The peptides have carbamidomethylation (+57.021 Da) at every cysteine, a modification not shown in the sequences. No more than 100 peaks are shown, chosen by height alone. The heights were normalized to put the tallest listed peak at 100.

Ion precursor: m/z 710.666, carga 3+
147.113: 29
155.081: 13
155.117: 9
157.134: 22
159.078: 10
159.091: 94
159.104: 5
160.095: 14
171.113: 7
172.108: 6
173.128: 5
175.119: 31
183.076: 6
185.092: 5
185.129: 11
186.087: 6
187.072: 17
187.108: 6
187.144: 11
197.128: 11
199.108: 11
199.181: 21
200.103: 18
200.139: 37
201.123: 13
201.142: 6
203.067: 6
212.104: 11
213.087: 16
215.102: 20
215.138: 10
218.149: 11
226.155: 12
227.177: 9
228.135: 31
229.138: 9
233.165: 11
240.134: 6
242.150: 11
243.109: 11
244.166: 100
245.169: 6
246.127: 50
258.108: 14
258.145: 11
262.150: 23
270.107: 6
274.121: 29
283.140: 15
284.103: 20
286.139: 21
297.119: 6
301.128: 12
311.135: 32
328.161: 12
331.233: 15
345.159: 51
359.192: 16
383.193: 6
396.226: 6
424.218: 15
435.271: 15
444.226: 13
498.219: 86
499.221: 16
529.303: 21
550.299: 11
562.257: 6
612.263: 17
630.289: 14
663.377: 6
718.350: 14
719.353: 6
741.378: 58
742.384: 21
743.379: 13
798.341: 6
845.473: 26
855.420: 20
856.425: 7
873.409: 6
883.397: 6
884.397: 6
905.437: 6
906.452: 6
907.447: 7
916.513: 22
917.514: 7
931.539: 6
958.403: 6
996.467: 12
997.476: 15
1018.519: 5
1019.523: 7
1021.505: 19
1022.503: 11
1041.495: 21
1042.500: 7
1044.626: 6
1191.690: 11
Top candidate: CIAVGESDGSIWNPDGIDPK (confidence 99%)
Calculated mass: 2128.9735 Da
Intensity explained: 48%
Cleavages seen: 11 of 19
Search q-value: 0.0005
Order taken from the database: C1-I2, G5-E6, S7-I11, P14-D15, G16-I17
What each peak is:
ion	m/z
y1	147.11
W immonium	159.09
W immonium isotope	160.10
y2-H2O	226.16
int AVG	228.14
int AVG isotope	229.14
int GSI-H2O	240.13
y2	244.17
y2 isotope	245.17
a2	246.13
int GSI	258.15
int PDG	270.11
b2	274.12
int VGE	286.14
b3	345.16
y3	359.19
int PDGI	383.19
b4	444.23
int PDGID	498.22
int PDGID isotope	499.22
y5	529.30
b6	630.29
y7	741.38
y7 isotope	742.38
y8	855.42
y8 isotope	856.43
b10-H2O	958.40
y9	1041.50
y9 isotope	1042.50

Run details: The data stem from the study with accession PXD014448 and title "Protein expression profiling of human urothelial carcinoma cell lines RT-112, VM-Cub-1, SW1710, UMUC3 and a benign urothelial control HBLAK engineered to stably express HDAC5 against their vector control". Sample organism: Homo sapiens. Experimental condition: strain: VM-CUB-1; material: cultured cells; genotype: empty vector control; health: urothelial carcinoma; medium: DMEM GlutaMAX with 10% fetal calf serum. Protease: trypsin. Data were collected with HCD fragmentation on Q Exactive.